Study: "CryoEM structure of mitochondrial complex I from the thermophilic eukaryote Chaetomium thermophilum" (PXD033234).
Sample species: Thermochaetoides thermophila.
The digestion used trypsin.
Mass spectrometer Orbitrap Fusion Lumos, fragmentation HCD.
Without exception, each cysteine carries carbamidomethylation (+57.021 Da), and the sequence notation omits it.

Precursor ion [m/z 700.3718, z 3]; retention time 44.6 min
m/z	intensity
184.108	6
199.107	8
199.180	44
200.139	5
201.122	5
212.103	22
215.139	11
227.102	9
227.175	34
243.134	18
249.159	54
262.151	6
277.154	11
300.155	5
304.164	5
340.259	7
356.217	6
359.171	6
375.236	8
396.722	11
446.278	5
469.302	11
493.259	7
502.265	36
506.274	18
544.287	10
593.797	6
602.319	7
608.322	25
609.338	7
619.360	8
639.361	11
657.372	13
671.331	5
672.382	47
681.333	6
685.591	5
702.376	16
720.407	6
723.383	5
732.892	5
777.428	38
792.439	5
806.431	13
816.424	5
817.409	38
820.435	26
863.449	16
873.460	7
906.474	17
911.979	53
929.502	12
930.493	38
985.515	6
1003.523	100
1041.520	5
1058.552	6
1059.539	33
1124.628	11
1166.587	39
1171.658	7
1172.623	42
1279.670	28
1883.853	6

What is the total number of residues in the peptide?
18 residues long.

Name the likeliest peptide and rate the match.
LYPNFGKLYPEGTLMLSR (firm, 99%)

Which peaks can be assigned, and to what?
262.151  y2+
375.236  y3+
506.274  y4+
619.360  y5+
720.407  y6+
777.428  y7+
906.474  y8+
1003.523  y9+
502.265  y9++
1166.587  y10+
1279.670  y11+
732.892  y13++
806.431  y14++
863.449  y15++
911.979  y16++
608.322  y16+++
277.154  b2+
820.435  b7+
985.515  y9-H2O+
493.259  y9-H2O++
249.159  a2+
792.439  a7+
184.108  PN-CO internal
199.107  PE-CO internal
201.122  LS internal
212.103  PN internal
215.139  TL internal
227.102  PE internal
359.171  PNF internal
446.278  FGKL internal
544.287  PNFGK internal
657.372  PNFGKL internal